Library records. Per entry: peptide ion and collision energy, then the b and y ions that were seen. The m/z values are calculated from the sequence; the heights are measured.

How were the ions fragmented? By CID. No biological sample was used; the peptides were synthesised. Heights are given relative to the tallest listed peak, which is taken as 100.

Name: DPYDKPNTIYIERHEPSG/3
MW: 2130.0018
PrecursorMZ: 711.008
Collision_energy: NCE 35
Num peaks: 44
213.087 1 b2+
260.124 17 y3+
310.140 1 b5++
341.667 6 y6++
376.150 9 b3+
389.167 2 y4+
406.188 2 y7++
462.730 3 y8++
466.211 2 b8++
491.177 13 b4+
522.753 2 b9++
526.226 2 y5+
544.262 9 y9++
600.804 2 y10++
604.285 3 b10++
619.272 8 b5+
651.328 2 y11++
660.827 3 b11++
682.327 9 y6+
716.325 1 b6+
725.348 1 b12++
756.876 58 y13++
803.399 6 b13++
811.369 12 y7+
830.368 8 b7+
871.928 16 b14++
878.437 100 y15++
924.453 12 y8+
931.416 4 b8+
936.450 72 b15++
959.968 26 y16++
984.976 1 b16++
1008.495 2 y17++
1028.492 1 b17++
1044.500 5 b9+
1087.517 23 y9+
1200.601 1 y10+
1207.563 2 b10+
1301.648 1 y11+
1320.647 1 b11+
1415.691 1 y12+
1449.690 1 b12+
1512.744 1 y13+
1605.791 1 b13+

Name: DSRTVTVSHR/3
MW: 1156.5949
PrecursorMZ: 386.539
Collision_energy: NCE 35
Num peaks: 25
175.119 16 y1+
180.087 1 b3++
200.109 2 y3++
203.066 2 b2+
249.643 6 y4++
280.145 3 b5++
300.167 14 y5++
312.178 7 y2+
330.669 6 b6++
359.167 29 b3+
380.203 100 b7++
399.210 15 y3+
400.225 6 y7++
423.719 4 b8++
460.215 6 b4+
478.275 7 y8++
492.249 7 b9++
498.278 13 y4+
521.791 4 y9++
559.283 5 b5+
599.326 4 y5+
660.331 4 b6+
698.394 1 y6+
759.400 1 b7+
846.432 1 b8+

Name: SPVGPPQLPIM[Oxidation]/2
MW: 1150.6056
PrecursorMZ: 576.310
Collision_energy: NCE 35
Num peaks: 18
166.053 10 y1+
185.092 1 b2+
279.137 10 y2+
284.160 7 b3+
341.182 3 b4+
376.190 98 y3+
438.235 1 b5+
489.274 20 y4+
535.287 5 b6+
617.333 1 y5+
663.346 20 b7+
714.385 2 y6+
776.430 100 b8+
811.438 3 y7+
868.460 17 y8+
873.483 22 b9+
967.528 1 y9+
986.567 60 b10+

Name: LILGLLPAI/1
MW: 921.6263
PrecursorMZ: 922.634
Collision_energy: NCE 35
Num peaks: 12
300.192 3 y3+
340.259 2 b3+
397.281 14 b4+
413.276 10 y4+
510.365 51 b5+
526.360 1 y5+
583.381 2 y6+
623.449 100 b6+
696.465 6 y7+
720.502 7 b7+
791.539 74 b8+
809.549 13 y8+

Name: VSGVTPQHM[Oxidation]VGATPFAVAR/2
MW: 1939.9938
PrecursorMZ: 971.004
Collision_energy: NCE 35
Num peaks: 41
343.198 3 b4+
345.224 8 y3+
416.262 10 y4+
444.245 9 b5+
445.248 6 y9++
477.229 5 b9++
526.763 2 b10++
541.298 5 b6+
555.274 4 b11++
563.330 5 y5+
568.300 2 y11++
641.316 4 b13++
660.383 80 y6+
669.357 9 b7+
761.430 44 y7+
763.377 14 b15++
798.896 4 b16++
799.909 15 y15++
806.416 30 b8+
832.468 26 y8+
848.430 5 b17++
849.443 7 y16++
877.954 9 y17++
883.948 6 b18++
889.489 100 y9+
921.470 13 y18++
953.451 97 b9+
988.557 54 y10+
1052.519 21 b10+
1109.541 4 b11+
1135.593 30 y11+
1180.578 14 b12+
1272.652 14 y12+
1281.626 13 b13+
1400.710 2 y13+
1497.763 23 y14+
1525.747 1 b15+
1596.784 1 b16+
1598.811 4 y15+
1695.852 1 b17+
1697.879 7 y16+

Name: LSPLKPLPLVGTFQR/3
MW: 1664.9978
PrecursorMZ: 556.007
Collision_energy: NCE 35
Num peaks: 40
175.119 1 y1+
201.123 12 b2+
225.627 1 y3++
270.181 1 b5++
276.150 1 y4++
298.176 1 b3+
303.178 3 y2+
304.661 1 y5++
354.195 8 y6++
375.250 1 b7++
410.737 1 y7++
411.260 3 b4+
423.776 4 b8++
450.246 13 y3+
459.264 7 y8++
480.318 18 b9++
515.806 6 y9++
529.852 51 b10++
539.355 3 b5+
551.294 6 y4+
564.332 1 y10++
608.315 57 y5+
628.380 1 y11++
636.408 1 b6+
682.421 3 b13++
684.922 2 y12++
707.383 13 y6+
733.448 100 y13++
746.450 4 b14++
749.492 5 b7+
776.964 6 y14++
820.468 2 y7+
846.545 1 b8+
917.520 1 y8+
959.629 9 b9+
1058.697 1 b10+
1115.719 1 b11+
1127.657 1 y10+
1363.835 1 b13+
1368.836 1 y12+

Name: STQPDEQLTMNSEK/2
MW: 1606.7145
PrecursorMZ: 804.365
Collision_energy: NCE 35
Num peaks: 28
276.155 1 y2+
317.146 2 b3+
363.187 3 y3+
414.198 1 b4+
475.734 1 y8++
477.230 8 y4+
529.225 2 b5+
540.255 1 y9++
597.769 1 y10++
608.271 9 y5+
646.295 24 y11++
658.268 7 b6+
709.319 16 y6+
710.325 25 y12++
760.849 12 y13++
786.326 50 b7+
822.403 11 y7+
899.411 6 b8+
950.461 7 y8+
1000.458 2 b9+
1079.504 5 y9+
1131.499 3 b10+
1194.531 3 y10+
1245.542 2 b11+
1291.583 100 y11+
1332.574 1 b12+
1419.642 1 y12+
1461.616 1 b13+

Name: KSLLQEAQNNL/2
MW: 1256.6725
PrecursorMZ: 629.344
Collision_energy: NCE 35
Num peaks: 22
216.134 2 b2+
246.145 9 y2+
329.218 6 b3+
350.205 1 b6++
360.188 15 y3+
442.302 28 b4+
449.753 2 b8++
488.246 17 y4+
506.775 6 b9++
559.283 21 y5+
563.796 100 b10++
570.361 35 b5+
688.326 23 y6+
699.404 30 b6+
770.441 36 b7+
816.385 20 y7+
898.499 51 b8+
929.469 10 y8+
1012.542 26 b9+
1042.553 3 y9+
1126.585 3 b10+
1129.585 2 y10+

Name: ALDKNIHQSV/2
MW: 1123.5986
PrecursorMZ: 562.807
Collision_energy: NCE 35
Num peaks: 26
185.128 7 b2+
205.118 2 y2+
271.650 1 b5++
292.164 1 y5++
300.155 7 b3+
328.192 1 b6++
333.177 13 y3+
349.185 1 y6++
396.722 12 b7++
413.233 12 y7++
428.250 5 b4+
460.751 100 b8++
470.236 39 y4+
470.746 39 y8++
504.267 63 b9++
527.288 12 y9++
542.293 7 b5+
583.320 5 y5+
655.377 27 b6+
697.363 17 y6+
792.436 74 b7+
825.458 9 y7+
920.495 5 b8+
940.485 21 y8+
1007.527 1 b9+
1053.569 1 y9+

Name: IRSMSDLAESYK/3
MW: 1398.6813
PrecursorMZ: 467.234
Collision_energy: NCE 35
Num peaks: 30
147.113 7 y1+
199.108 5 y3++
263.629 2 y4++
270.192 4 b2+
288.152 3 b5++
299.148 22 y5++
310.176 7 y2+
345.666 23 b6++
355.690 15 y6++
357.224 3 b3+
397.208 22 y3+
402.208 100 b7++
413.203 33 y7++
437.726 62 b8++
488.265 7 b4+
502.247 15 b9++
522.239 1 y9++
526.251 68 y4+
545.763 9 b10++
565.755 1 y10++
575.297 9 b5+
597.288 96 y5+
643.806 15 y11++
690.324 34 b6+
710.372 10 y6+
803.408 11 b7+
825.399 3 y7+
874.445 1 b8+
912.431 1 y8+
1090.520 1 b10+